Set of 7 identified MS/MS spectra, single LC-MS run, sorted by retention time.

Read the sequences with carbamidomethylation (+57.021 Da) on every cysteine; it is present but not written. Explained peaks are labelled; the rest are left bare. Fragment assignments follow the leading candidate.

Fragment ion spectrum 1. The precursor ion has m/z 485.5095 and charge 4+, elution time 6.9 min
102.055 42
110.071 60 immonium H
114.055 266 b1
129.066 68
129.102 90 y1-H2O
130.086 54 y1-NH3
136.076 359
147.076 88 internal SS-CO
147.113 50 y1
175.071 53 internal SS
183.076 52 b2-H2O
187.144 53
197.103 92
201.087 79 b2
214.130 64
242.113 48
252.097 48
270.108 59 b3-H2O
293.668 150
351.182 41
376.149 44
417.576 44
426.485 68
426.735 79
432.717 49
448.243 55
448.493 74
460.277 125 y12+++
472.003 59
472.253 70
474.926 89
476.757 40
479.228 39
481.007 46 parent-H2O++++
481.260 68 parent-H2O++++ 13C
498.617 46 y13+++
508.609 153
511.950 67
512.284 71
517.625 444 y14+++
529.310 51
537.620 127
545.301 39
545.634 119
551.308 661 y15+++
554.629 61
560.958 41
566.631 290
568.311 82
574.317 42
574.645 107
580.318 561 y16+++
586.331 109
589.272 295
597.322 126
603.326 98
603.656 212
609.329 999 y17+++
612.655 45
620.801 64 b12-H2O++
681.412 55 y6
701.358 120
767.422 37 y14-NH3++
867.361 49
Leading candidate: [Acetyl]-ASSTGDRSQAVRHGLRAK, very likely, 90%

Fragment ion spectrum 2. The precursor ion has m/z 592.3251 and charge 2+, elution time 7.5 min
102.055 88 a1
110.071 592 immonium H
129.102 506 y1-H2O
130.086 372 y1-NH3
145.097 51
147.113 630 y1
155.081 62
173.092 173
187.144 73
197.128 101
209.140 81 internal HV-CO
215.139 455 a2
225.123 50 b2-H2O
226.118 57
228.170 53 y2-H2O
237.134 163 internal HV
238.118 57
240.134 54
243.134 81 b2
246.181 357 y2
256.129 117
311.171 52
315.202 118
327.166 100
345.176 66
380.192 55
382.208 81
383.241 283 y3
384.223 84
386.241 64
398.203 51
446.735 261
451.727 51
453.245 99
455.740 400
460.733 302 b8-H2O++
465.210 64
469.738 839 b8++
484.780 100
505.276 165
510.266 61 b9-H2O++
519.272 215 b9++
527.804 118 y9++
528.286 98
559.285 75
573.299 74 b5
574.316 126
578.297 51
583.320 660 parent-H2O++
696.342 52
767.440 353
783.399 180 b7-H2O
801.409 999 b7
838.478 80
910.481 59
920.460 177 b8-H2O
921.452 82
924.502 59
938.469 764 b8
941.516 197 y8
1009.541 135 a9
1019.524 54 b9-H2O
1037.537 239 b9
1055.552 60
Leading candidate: ELSSRIDHVK, near certain, 99%

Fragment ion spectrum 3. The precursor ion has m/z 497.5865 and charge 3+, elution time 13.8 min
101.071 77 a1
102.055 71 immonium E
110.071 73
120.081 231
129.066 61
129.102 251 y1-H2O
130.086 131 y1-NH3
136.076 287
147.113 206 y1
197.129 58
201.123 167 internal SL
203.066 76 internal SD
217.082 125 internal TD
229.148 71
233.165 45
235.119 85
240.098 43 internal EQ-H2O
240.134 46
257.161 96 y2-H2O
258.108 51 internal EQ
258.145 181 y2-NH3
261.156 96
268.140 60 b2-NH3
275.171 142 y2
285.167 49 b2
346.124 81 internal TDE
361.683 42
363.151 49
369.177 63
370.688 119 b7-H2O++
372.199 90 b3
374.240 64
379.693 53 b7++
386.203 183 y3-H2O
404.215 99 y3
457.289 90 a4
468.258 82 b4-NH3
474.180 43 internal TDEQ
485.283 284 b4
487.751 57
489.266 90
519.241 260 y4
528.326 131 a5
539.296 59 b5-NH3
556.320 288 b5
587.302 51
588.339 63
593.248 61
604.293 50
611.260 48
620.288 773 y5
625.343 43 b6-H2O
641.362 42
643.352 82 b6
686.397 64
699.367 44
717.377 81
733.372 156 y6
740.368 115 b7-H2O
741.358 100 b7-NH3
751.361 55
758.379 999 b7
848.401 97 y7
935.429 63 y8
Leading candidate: QRSLASDITDEQK, near certain, 99%

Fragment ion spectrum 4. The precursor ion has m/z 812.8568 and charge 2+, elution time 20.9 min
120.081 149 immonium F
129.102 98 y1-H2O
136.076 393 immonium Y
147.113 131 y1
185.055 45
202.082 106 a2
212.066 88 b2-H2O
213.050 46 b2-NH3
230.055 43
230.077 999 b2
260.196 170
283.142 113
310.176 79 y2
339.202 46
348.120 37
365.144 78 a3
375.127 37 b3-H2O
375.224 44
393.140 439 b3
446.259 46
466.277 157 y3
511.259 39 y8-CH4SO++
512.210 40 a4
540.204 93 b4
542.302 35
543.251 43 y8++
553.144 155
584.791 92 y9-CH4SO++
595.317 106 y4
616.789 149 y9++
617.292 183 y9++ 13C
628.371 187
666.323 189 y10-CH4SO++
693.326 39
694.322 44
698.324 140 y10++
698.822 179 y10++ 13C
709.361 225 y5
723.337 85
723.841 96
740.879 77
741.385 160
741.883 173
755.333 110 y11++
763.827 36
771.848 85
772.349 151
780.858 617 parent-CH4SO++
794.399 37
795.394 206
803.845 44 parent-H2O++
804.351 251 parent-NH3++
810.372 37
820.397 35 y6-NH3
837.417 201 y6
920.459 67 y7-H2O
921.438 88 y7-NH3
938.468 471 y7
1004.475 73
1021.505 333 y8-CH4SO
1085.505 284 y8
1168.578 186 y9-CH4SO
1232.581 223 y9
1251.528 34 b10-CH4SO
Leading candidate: DNYFM[Oxidation]TQNERYK, near certain, 99%

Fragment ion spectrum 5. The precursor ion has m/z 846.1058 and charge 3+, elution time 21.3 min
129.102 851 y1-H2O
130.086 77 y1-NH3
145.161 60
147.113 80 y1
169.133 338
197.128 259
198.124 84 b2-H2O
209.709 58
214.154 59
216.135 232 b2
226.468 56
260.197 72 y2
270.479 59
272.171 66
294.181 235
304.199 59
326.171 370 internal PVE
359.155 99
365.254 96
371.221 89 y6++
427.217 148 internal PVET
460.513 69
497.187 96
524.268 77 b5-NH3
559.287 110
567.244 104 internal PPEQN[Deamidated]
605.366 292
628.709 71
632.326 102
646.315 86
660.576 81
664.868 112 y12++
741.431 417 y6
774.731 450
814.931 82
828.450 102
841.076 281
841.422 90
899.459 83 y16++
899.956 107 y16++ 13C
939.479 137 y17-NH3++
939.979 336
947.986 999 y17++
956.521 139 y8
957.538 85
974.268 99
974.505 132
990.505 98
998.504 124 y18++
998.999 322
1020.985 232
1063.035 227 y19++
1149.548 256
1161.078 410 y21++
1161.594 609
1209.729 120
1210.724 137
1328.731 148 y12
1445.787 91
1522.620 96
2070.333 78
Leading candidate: SKPVETPPEQN[Deamidated]GTLTSQPNNRLK, very likely, 85%

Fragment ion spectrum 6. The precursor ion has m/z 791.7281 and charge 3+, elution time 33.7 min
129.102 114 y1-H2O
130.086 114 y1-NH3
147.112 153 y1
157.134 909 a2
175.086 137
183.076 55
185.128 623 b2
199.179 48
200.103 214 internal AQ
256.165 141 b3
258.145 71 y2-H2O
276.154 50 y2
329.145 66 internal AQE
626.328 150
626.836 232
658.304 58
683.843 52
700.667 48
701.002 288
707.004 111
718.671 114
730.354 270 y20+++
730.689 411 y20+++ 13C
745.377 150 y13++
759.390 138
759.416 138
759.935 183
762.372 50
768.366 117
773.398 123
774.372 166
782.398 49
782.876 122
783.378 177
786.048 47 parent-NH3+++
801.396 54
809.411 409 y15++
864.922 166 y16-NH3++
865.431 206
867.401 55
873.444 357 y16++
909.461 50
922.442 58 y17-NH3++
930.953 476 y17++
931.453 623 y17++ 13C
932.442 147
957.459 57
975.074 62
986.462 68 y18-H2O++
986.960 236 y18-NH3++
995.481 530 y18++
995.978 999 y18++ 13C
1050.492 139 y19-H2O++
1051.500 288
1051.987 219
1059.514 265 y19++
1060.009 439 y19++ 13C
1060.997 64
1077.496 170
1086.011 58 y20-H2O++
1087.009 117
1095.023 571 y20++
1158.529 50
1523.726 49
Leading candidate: ALAQEDQGAGEVERTSRAVEEK, very likely, 90%

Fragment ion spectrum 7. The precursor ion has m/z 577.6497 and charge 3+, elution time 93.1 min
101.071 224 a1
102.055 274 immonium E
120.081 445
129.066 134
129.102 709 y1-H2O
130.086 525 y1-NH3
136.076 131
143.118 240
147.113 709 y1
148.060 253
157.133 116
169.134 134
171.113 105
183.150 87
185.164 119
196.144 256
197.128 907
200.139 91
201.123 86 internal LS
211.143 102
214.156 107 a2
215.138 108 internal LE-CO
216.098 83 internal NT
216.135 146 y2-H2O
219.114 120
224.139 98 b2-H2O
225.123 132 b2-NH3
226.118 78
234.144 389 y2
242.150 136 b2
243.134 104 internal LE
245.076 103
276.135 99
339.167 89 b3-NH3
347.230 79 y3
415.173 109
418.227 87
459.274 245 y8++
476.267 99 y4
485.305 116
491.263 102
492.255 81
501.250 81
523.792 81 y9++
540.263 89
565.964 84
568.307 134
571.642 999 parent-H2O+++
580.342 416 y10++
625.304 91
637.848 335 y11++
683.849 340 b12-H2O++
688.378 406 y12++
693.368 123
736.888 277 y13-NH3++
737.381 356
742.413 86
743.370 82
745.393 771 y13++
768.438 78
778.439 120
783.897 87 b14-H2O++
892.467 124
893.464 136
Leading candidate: QLNTDLELRATELSK, near certain, 99%

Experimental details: The analysed material came from Homo sapiens. The sample: method: Q Exactive, LC-MS/MS. Proteins were subjected to digestion with trypsin. Fragmentation type: HCD.